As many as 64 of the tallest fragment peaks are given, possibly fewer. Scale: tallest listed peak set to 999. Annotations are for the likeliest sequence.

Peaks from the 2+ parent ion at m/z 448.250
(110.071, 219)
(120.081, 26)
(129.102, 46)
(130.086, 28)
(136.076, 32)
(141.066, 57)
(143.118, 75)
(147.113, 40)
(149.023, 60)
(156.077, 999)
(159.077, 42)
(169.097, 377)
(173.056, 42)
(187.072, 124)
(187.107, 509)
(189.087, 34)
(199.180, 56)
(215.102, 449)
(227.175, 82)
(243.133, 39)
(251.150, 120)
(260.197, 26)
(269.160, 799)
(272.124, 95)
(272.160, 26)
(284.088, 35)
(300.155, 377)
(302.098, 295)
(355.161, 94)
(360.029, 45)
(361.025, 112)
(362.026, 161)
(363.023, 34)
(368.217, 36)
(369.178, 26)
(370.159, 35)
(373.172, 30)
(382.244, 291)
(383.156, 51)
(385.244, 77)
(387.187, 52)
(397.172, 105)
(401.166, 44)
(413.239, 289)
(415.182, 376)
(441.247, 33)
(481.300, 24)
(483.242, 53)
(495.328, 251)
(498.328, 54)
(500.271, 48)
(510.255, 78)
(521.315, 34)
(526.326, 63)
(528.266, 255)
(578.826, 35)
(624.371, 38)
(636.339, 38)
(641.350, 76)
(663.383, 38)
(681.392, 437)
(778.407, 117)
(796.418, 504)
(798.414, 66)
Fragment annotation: 110.071 -> Imm-H, 156.077 -> y1+, 159.077 -> GE-CO internal, 173.056 -> DG internal, 187.072 -> GE internal, 187.107 -> a2+, 199.180 -> II-CO internal, 215.102 -> b2+, 227.175 -> II internal, 243.133 -> EI internal, 251.150 -> y2-H2O+, 269.160 -> y2+, 272.124 -> b3+, 284.088 -> DGE-H2O internal, 300.155 -> GEI internal, 302.098 -> DGE internal, 373.172 -> a4+, 382.244 -> y3+, 383.156 -> b4-H2O+, 401.166 -> b4+, 413.239 -> GEII internal, 415.182 -> DGEI internal, 495.328 -> y4+, 624.371 -> y5+, 663.383 -> y6-H2O+, 681.392 -> y6+, 778.407 -> y7-H2O+, 796.418 -> y7+
Call: VDGEIILH
P(correct): 0.99
Modified residues: none | Chemical formula: C40H66N10O13 | Calculated monoisotopic mass: 894.4811 Da | Intensity explained: 73% | Bonds covered: 7 of 7 | Precursor neutral mass: 894.485 Da | Residues whose order the peaks leave open: none

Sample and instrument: organism=Homo sapiens. Fragmented by HCD.